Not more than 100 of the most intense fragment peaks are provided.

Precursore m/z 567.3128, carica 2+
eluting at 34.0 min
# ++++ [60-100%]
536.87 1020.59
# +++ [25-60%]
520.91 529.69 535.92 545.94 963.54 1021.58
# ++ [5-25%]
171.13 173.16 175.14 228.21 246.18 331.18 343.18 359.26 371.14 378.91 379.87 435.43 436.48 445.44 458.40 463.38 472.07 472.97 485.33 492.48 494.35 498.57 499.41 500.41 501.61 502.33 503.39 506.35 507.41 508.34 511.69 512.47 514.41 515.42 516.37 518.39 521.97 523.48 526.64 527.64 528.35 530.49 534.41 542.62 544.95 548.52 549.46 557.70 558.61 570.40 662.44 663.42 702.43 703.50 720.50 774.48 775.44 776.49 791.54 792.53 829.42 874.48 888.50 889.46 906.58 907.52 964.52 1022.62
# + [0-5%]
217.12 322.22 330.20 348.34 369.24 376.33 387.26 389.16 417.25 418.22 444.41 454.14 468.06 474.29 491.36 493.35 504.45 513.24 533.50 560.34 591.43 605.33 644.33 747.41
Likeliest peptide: IGGDEFGVIVK - 99%
Elemental formula: C52H84N12O16 | Theoretical neutral mass: 1132.6128 Da | Mass error: -1.6 ppm | Cleavages seen: 9 of 10 | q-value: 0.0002 | Observed mass: 1132.611 Da
Peak labels: y2 = 246.18, y3 = 359.26, y4 = 458.40, y5 = 515.42, y6 = 662.44, y7 = 791.54, y8 = 906.58, y9 = 963.54, y10 = 1020.59, b2 = 171.13, b4 = 343.18, b5 = 472.07, b8 = 775.44, y7-NH3 = 774.48, y8-NH3 = 889.46, a8 = 747.41, p-H2O++ = 558.61, y5 13C = 516.37, y6 13C = 663.42, b8 13C = 776.49, y7 13C = 792.53, y8 13C = 907.52, y9 13C = 964.52, y10 13C = 1021.58

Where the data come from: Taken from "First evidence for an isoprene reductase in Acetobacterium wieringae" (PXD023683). Sample conditions: organism: enrichment culture (Acetobacterium wieringae and Comamonas sp.); material: cells; medium: H2/bicarbonate minimal medium; treatment: no isoprene; time: 10 days. The enzyme used for digestion was trypsin. The measurements used Orbitrap Fusion Lumos as the mass spectrometer and HCD for fragmentation. Fragments were measured at unit resolution, so match them within 0.5 m/z.